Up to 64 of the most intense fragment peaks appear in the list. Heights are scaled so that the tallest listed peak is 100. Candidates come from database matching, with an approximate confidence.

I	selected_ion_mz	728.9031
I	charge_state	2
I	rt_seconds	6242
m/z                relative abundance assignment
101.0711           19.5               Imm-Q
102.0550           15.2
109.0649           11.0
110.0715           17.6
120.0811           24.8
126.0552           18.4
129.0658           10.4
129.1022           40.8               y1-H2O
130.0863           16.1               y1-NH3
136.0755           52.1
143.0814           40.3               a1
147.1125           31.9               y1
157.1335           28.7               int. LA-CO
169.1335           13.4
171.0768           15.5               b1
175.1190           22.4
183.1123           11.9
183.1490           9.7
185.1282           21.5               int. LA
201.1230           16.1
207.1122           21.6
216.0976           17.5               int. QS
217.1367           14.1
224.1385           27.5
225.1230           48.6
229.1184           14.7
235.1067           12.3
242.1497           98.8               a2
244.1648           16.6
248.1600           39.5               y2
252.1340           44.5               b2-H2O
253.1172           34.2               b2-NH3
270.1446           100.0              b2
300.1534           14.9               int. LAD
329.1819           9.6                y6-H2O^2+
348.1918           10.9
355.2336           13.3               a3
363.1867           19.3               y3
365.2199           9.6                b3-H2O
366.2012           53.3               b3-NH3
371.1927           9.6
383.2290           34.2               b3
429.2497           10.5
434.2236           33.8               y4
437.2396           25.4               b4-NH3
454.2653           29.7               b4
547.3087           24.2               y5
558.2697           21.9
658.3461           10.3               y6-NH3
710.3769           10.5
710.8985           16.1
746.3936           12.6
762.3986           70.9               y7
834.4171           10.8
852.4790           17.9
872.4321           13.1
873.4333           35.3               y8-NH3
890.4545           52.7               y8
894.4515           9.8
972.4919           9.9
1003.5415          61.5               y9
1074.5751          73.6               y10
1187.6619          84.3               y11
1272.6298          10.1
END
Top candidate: (+42.01)-QVLALQSQLADTK
P(correct): 0.35
Competing matches: -

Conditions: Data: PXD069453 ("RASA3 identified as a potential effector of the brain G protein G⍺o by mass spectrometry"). The sample derives from Mus musculus. The sample: material: whole brain lysate immunoprecipitate; treatment: anti-Gαo IP, GTPγS; dose: 100 µM nucleotide; extract: gel plug in-gel tryptic digest. The protease used was trypsin. Spectra were acquired on Q Exactive Plus.